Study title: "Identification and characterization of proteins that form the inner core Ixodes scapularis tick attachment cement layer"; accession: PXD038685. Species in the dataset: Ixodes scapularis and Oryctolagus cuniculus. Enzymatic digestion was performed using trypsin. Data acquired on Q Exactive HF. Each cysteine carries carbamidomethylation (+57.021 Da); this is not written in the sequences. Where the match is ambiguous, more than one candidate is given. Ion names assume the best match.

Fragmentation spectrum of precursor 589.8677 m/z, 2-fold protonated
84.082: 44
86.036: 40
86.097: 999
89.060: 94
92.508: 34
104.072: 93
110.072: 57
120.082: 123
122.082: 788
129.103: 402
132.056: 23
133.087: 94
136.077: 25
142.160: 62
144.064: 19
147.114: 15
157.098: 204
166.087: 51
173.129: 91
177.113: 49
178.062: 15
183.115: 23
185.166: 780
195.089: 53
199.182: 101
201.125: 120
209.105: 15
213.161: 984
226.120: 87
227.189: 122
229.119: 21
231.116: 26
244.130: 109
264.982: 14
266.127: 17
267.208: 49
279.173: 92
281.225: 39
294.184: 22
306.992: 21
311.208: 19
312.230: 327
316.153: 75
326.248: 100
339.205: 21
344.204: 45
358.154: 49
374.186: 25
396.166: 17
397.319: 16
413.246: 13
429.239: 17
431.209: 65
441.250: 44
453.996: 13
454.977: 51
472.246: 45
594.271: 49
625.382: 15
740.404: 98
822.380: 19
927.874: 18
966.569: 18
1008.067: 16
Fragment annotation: y1 +K = 147.114 | y2 +F = 294.184 | y3 +F = 441.250 | y5 +AI = 625.382 | y6 +N(+0.98) = 740.404 | y8 +LL = 966.569 | b2 +LV = 213.161 | b3 +L = 326.248 | y1-H2O = 129.103 | a2 = 185.166 | int. LN(+0.98)-CO = 201.125 | int. LN(+0.98) = 229.119 | immonium K-NH3 = 84.082 | immonium L/I = 86.097 | immonium F = 120.082
Best candidate: LVLLN(+0.98)AIFFK [99%]
Modified residues: deamidation on N5
Calculated mass: 1177.7111 Da
Matched intensity: 53%
Precursor neutral mass: 1177.721 Da